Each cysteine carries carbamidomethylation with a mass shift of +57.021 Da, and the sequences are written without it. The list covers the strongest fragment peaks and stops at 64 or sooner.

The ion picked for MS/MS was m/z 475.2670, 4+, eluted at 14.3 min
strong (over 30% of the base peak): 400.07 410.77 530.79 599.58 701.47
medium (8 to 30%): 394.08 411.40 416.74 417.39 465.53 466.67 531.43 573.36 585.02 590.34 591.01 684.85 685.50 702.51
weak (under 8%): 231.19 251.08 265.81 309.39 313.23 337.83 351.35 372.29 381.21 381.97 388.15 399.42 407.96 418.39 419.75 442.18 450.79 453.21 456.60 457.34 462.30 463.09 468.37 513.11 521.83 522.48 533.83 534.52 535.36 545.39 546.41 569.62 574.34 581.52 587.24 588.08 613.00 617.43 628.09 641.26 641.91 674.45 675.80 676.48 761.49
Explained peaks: [(417.39, "y3"), (617.43, "y5"), (674.45, "y6"), (761.49, "y7"), (416.74, "y8²⁺"), (530.79, "y10²⁺"), (599.58, "y11²⁺"), (400.07, "y11³⁺"), (313.23, "b3"), (573.36, "b5"), (701.47, "b6"), (684.85, "b13²⁺"), (585.02, "b16³⁺"), (465.53, "y9-H2O²⁺"), (418.39, "y3 13C"), (574.34, "b5 13C"), (702.51, "b6 13C")]
Proposed sequence: GVRPYKHIDASGSINRK 99%
Modifications: none
Error: +5.6 ppm
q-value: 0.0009
Precursor neutral mass: 1897.039 Da

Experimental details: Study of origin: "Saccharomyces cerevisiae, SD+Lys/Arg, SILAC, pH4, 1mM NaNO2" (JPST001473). Sample origin: Saccharomyces cerevisiae. The study asks how nitrite-derived reactive nitrogen species impair yeast ethanol fermentation, focusing on tyrosine nitration of pyruvate decarboxylase Pdc1. For proteomics, a SILAC design was used: light-labelled untreated cells and heavy-labelled cells treated with 1 mM acidified nitrite for 1 h were mixed, separated by SDS-PAGE, and the gel slices were digested and analysed to find nitrated or aminotyrosine peptides. Light (control) and heavy Arg/Lys (nitrite-treated) whole-cell protein mixed equally, non-reducing SDS-PAGE, gel slices reduced, alkylated, trypsin-digested; nano-LC C18 gradient on LTQ-Orbitrap XL, top-3 CID MS/MS. Experimental condition: material: whole cells; medium: SD medium pH 4.0 with arginine and lysine; time: 1 h; extract: SDS-PAGE gel slice, trypsin digest; silac mix: light untreated control and heavy 1 mM NaNO2. The digest was prepared with trypsin. Tandem mass spectra were obtained by CID. MS2 resolution: low (0.5 m/z tolerance).